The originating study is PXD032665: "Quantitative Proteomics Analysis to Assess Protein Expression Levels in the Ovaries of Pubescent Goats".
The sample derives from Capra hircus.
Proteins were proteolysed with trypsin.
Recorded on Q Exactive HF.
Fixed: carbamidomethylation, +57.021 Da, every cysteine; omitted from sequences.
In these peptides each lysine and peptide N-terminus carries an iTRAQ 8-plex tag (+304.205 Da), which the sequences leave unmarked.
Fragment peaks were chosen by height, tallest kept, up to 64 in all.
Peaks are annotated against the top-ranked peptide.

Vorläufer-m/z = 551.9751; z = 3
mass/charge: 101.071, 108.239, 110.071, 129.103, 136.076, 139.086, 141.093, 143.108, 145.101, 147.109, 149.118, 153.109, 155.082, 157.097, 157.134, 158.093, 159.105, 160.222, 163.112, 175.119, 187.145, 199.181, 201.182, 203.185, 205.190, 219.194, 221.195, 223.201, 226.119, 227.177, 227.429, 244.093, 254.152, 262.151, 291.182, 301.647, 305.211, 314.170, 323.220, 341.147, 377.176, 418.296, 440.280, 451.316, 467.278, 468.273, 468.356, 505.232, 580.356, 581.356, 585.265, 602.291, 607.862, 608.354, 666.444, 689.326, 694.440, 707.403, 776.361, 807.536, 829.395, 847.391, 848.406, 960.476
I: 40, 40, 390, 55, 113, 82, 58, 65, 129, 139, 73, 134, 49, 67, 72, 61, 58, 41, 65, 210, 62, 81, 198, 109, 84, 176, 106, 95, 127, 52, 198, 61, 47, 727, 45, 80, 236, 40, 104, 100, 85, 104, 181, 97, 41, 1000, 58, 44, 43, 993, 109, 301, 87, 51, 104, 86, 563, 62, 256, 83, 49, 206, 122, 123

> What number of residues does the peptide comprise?
12 amino acid residues.

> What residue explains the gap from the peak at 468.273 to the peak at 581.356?
Here the gap is 113.083, a match for leucine or isoleucine (L/I) with its residue mass of 113.084.

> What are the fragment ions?
175.119: y1
262.151: y2
377.176: y3
505.232: y4
602.291: y5
301.647: y5²⁺
689.326: y6
776.361: y7
847.391: y8
960.476: y9
468.273: b1
581.356: b2
694.440: b3
807.536: b4
158.093: y1-NH3
585.265: y5-NH3
829.395: y8-H2O
440.280: a1
666.444: a3
199.181: int LL-CO
226.119: int PQ
227.177: int LL
244.093: int QD
341.147: int PQD
101.071: imm Q
136.076: imm Y
305.211: tag ion

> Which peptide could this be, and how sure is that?
YLLLASSPQDSR
Est. probability: 0.99

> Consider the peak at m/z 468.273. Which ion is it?
Ion b1 is the peak at m/z 468.273: the first residue (Y), charge 1+.

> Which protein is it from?
TBC1 domain family member 17 (TBC1D17, A0A452FEL4), residues 300 to 311; the same sequence is also encoded elsewhere (other genes: 2).

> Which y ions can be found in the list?
y1, y2, y3, y4, y5, y6, y7, y8 and y9.

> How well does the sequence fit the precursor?
By calculation the m/z is 551.9753, which means an error of -0.3 ppm.